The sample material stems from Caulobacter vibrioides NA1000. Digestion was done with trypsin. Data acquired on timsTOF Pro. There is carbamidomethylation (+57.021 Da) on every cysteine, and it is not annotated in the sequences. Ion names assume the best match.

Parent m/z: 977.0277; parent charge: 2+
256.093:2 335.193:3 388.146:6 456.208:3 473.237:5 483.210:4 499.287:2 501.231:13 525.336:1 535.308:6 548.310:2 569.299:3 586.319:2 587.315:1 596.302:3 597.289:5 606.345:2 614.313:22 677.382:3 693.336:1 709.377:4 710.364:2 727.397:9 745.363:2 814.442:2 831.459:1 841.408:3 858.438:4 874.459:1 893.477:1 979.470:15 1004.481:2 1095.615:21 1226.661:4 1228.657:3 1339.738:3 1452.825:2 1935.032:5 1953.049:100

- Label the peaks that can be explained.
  {"y3": 335.19, "y5": 535.31, "y6": 606.35, "y7": 677.38, "y8": 814.44, "y11": 1095.62, "y11^2+": 548.31, "y12": 1226.66, "y13": 1339.74, "y14": 1452.83, "b4": 388.15, "b5": 501.23, "b6": 614.31, "b7": 727.40, "b8": 858.44, "b3-H2O": 256.09, "b6-H2O": 596.30, "b6-NH3": 597.29, "b8-NH3": 841.41, "a5": 473.24, "a6": 586.32, "precursor": 1953.05}

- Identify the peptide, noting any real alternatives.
    DSANILIMPAIHAASISTK - 99%

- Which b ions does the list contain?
  b4, b5, b6, b7 and b8.

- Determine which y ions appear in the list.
  y3, y5, y6, y7, y8, y11, y12, y13 and y14.

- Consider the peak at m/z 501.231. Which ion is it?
  Peak at m/z 501.231, assigned b5: the first 5 residues (DSANI), charge 1+.